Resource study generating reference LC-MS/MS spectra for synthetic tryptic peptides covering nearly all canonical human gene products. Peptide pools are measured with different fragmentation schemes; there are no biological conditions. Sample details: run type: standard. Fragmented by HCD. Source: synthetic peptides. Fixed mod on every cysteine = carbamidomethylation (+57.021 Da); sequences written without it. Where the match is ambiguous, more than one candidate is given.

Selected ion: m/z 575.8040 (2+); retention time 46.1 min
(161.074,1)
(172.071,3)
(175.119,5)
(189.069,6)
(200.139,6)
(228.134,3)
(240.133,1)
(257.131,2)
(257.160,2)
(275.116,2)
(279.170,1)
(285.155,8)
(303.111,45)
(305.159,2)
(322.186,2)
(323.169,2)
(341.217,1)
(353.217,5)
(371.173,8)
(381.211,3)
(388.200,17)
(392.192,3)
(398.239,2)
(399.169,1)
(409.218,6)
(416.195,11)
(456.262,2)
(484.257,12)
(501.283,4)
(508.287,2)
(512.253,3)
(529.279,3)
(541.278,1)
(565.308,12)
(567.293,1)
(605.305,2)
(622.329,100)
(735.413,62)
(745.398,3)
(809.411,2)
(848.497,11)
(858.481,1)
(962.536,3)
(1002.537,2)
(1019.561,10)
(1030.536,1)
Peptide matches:
  MGNLLGGVSFR (0.99)
PTMs: none
Chemical formula: C50H83N15O14S
Calculated monoisotopic mass: 1149.5965 Da
Error: -2.6 ppm
Share of listed intensity explained: 88%
Bond coverage: 10 of 10
Precursor neutral mass: 1149.593 Da
Residues whose order the peaks leave open: none
Explained peaks:
622.329,y6
735.413,y7
303.111,b3
388.200,a4
565.308,y5
848.497,y8
416.195,b4
1019.561,y10
285.155,internal-GNL
200.139,internal-NL-CO
189.069,b2
409.218,y3
175.119,y1
501.283,y10-H2O^2+
962.536,y9
228.134,internal-NL
512.253,b5-NH3
172.071,internal-GN
529.279,b5
392.192,y3-NH3
508.287,y4
398.239,internal-GNLL
605.305,y6-NH3
322.186,y2
275.116,a3
1002.537,y10-NH3
305.159,y2-NH3
161.074,a2
567.293,prec-NH3^2+
341.217,internal-NLL
399.169,b4-NH3